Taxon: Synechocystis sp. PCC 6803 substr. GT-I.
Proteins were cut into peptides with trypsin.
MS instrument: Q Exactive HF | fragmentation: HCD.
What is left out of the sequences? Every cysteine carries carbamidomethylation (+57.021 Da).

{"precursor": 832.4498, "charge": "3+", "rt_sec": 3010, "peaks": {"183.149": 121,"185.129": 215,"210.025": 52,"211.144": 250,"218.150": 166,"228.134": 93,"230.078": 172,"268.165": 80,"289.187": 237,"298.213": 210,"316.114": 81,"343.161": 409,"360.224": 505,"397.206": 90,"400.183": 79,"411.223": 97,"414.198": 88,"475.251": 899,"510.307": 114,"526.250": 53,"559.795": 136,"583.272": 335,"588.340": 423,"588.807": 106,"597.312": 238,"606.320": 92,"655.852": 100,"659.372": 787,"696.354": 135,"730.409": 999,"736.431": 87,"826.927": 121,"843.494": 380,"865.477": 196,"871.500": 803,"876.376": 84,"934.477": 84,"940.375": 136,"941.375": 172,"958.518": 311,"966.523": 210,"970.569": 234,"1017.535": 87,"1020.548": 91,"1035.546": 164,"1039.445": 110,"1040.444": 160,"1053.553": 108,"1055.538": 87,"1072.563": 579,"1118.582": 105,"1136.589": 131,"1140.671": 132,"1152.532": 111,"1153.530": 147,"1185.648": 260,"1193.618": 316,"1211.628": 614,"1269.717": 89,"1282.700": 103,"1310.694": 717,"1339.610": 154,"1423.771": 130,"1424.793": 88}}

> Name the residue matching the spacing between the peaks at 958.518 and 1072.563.
Observed 114.045, residue mass 114.043, matched to asparagine (N).

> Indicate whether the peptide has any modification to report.
Yes. What should be reported: deamidation on N21.

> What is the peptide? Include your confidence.
ALIITHSETSTGVLNDLAAIN[Deamidated]AAAK (firm)

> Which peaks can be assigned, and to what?
b2 = 185.129; y2 = 218.150; internal LN = 228.134; internal ND = 230.078; y3 = 289.187; b3 = 298.213; internal LND = 343.161; y4 = 360.224; internal NDLA = 414.198; y5 = 475.251; y6 = 588.340; b12-H2O++ = 597.312; b12++ = 606.320; b13++ = 655.852; y7 = 659.372; y8 = 730.409; b7 = 736.431; b16++ = 826.927; y9 = 843.494; b8 = 865.477; y10 = 958.518; b9 = 966.523; b10-H2O = 1035.546; b10 = 1053.553; y11-NH3 = 1055.538; y11 = 1072.563; b11-H2O = 1136.589; y12 = 1185.648; b12-H2O = 1193.618; b12 = 1211.628; a13 = 1282.700; b13 = 1310.694; b14 = 1423.771

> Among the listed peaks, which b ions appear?
b2, b3, b7, b8, b9, b10, b12, b13, b14 and b16.

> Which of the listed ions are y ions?
y2, y3, y4, y5, y6, y7, y8, y9, y10, y11 and y12.